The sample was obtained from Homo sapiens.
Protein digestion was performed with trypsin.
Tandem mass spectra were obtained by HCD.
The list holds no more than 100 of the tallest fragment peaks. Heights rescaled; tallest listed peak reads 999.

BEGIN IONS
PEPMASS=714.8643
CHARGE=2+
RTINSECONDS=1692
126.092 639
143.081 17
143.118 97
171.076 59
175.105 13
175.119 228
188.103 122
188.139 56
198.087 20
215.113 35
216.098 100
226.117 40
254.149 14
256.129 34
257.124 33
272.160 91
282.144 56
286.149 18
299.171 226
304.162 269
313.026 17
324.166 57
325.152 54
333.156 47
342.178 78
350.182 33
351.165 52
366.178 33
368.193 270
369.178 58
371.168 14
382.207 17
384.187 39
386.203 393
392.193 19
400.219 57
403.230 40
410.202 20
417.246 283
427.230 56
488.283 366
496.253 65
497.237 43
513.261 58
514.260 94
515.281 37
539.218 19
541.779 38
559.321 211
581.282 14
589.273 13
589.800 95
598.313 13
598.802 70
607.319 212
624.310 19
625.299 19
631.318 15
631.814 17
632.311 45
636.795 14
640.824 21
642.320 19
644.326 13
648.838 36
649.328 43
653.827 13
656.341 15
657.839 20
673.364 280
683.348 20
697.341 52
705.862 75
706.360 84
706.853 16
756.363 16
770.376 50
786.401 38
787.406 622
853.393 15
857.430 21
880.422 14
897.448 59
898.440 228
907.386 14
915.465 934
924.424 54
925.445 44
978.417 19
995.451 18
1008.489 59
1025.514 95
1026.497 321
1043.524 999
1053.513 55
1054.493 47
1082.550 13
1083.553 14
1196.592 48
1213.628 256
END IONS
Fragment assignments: 175.119: y(1)+, 304.162: y(2)+, 417.246: y(3)+, 488.283: y(4)+, 559.321: y(5)+, 673.364: y(6)+, 787.406: y(7)+, 915.465: y(8)+, 1043.524: y(9)+, 1213.628: y(10)+, 607.319: y(10)++, 657.839: y(11)++, 216.098: b(2)+, 386.203: b(3)+, 514.260: b(4)+, 642.320: b(5)+, 756.363: b(6)+, 286.149: y(2)-H2O+, 400.219: y(3)-NH3+, 656.341: y(6)-NH3+, 770.376: y(7)-NH3+, 897.448: y(8)-H2O+, 898.440: y(8)-NH3+, 1025.514: y(9)-H2O+, 1026.497: y(9)-NH3+, 513.261: y(9)-H2O++, 1196.592: y(10)-NH3+, 598.313: y(10)-H2O++, 598.802: y(10)-NH3++, 648.838: y(11)-H2O++, 649.328: y(11)-NH3++, 198.087: b(2)-H2O+, 368.193: b(3)-H2O+, 369.178: b(3)-NH3+, 496.253: b(4)-H2O+, 497.237: b(4)-NH3+, 624.310: b(5)-H2O+, 625.299: b(5)-NH3+, 924.424: b(8)-NH3+, 995.451: b(9)-NH3+, 188.103: a(2)+, 705.862: p-H2O++, 143.081: internal AA, 254.149: internal TK[Acetyl]-H2O, 257.124: internal QQ, 272.160: internal TK[Acetyl], 299.171: internal K[Acetyl]Q, 371.168: internal QQN, 427.230: internal K[Acetyl]QQ, 126.092: Imm-K(ac)-NH3, 143.118: Imm-K(ac), 706.360: p-H2O++ 13C
Sequences that fit: {"NTK[Acetyl]QQNNAALER": "near certain, 99%"}
Modified residues: acetylation on K3; Explained intensity: 84%; Cleavages seen: 11 of 11; Protein's organism: Homo sapiens